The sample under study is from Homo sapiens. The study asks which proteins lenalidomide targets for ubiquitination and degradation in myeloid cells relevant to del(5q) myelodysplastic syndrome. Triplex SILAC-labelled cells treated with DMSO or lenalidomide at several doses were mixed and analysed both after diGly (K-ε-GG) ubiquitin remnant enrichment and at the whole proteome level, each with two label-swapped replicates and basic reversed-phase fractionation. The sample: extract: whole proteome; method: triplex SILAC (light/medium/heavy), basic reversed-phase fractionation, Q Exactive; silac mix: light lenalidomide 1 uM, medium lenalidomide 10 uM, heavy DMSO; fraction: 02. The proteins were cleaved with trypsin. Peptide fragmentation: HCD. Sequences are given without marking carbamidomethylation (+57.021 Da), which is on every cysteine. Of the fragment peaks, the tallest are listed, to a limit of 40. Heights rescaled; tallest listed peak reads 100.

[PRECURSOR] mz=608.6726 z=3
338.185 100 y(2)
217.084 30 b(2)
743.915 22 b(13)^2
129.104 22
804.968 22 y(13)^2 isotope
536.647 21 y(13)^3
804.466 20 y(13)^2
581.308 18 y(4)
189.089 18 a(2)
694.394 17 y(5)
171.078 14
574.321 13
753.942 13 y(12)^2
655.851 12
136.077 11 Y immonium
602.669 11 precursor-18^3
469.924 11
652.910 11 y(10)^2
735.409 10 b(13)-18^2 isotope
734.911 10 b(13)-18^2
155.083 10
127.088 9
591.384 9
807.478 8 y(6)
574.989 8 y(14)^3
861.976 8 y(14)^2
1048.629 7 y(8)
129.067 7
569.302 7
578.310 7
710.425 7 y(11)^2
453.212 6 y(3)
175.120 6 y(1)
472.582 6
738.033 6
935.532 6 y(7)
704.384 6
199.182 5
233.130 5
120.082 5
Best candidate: TDTSDKKLQLIKDYR (secure, 99%)
Mods: none | Molecular formula: C79H134N22O27 | Explained intensity: 72% | Protein: 14-3-3 protein theta (YWHAQ, P27348) | Species: Homo sapiens